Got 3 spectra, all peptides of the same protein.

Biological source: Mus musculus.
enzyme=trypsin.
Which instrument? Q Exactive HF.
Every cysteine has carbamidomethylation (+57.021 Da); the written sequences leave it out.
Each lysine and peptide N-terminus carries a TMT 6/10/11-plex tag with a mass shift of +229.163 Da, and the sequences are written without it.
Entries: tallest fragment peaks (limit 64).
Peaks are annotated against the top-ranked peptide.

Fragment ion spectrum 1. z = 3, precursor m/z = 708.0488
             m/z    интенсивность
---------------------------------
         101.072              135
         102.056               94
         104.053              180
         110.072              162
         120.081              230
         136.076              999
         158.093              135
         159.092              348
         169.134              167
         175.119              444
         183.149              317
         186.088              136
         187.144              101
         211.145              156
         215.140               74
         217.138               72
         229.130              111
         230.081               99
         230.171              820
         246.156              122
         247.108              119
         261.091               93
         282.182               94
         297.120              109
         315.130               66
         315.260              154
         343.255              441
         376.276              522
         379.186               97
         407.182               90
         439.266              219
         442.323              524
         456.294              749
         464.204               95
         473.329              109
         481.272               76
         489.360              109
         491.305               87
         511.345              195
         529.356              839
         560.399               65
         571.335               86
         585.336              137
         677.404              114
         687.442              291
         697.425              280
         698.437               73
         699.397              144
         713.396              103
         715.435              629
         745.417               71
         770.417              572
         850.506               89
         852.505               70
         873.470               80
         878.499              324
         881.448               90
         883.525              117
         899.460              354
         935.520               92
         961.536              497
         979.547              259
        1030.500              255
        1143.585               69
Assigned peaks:
175.119	y1 +R
246.156	y2 +A
456.294	y4 +PI
585.336	y5 +E
713.396	y6 +Q
770.417	y7 +G
899.460	y8 +E
1030.500	y9 +M
1143.585	y10 +L
343.255	b1 +L
442.323	b2 +V
529.356	b3 +S
715.435	b4 +W
878.499	b5 +Y
979.547	b6 +T
158.093	y1-NH3
229.130	y2-NH3
439.266	y4-NH3
881.448	y8-H2O
511.345	b3-H2O
697.425	b4-H2O
961.536	b6-H2O
315.260	a1
687.442	a4
850.506	a5
183.149	PI-CO internal
186.088	GQ internal
187.144	TL-CO internal
211.145	PI internal
215.140	TL internal
261.091	ME internal
282.182	PIA internal
297.120	EGQ-H2O internal
315.130	EGQ internal
101.072	imm(Q)
102.056	imm(E)
104.053	imm(M)
136.076	imm(Y)
159.092	imm(W)
230.171	whole tag
Rank 1: LVSWYTLMEGQEPIAR [confident, 99%]

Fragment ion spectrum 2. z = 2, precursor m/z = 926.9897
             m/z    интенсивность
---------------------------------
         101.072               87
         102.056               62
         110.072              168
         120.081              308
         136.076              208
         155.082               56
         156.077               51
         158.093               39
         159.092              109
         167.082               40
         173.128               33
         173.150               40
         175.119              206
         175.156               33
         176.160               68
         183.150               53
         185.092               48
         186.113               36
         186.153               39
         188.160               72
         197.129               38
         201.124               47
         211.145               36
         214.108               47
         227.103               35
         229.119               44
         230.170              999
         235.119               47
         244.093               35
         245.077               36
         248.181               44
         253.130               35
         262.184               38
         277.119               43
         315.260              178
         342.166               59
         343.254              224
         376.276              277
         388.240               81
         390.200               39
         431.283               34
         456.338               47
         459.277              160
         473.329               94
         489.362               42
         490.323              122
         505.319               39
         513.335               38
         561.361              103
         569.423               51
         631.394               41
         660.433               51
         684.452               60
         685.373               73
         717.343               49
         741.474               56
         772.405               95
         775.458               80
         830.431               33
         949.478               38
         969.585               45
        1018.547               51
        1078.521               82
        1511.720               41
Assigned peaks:
175.119	y1 +R
949.478	y8
1078.521	y9 +E
343.254	b1 +I
490.323	b2 +F
561.361	b3 +A
660.433	b4 +V
775.458	b5 +D
1018.547	b7 +EN
158.093	y1-NH3
315.260	a1
102.056	imm(E)
120.081	imm(F)
230.170	whole tag
Rank 1: IFAVDENLSSIMER [confident, 99%]

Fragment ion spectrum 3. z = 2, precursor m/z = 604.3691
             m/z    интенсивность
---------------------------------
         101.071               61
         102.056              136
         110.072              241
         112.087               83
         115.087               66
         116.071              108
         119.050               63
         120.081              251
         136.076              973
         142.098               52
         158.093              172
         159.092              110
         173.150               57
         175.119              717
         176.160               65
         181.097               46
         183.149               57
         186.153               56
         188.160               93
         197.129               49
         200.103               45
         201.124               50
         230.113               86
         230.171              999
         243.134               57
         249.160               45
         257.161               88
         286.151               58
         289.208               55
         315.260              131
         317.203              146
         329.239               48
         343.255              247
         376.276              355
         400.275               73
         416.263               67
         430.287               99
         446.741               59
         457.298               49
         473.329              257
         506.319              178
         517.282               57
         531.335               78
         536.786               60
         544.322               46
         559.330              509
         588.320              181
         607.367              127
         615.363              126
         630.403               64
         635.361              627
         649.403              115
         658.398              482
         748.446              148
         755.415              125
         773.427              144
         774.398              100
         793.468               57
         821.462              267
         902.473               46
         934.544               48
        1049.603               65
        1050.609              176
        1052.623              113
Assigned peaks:
175.119	y1 +R
649.403	y5
317.203	b1 +S
430.287	b2 +L
559.330	b3 +E
658.398	b4 +V
821.462	b5 +Y
934.544	b6 +L
158.093	y1-NH3
257.161	y2-NH3
289.208	a1
531.335	a3
630.403	a4
793.468	a5
102.056	imm(E)
112.087	imm(R-NH3)
136.076	imm(Y)
230.171	whole tag
Rank 1: SLEVYLVR [confident, 99%]

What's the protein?
Ubiquitin carboxyl-terminal hydrolase 15 (Usp15, Q8R5H1).

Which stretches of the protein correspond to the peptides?
LVSWYTLMEGQEPIAR (100-115), SLEVYLVR (475-482), IFAVDENLSSIMER (533-546).

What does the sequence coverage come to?
38 of 981 residues, which is 4%.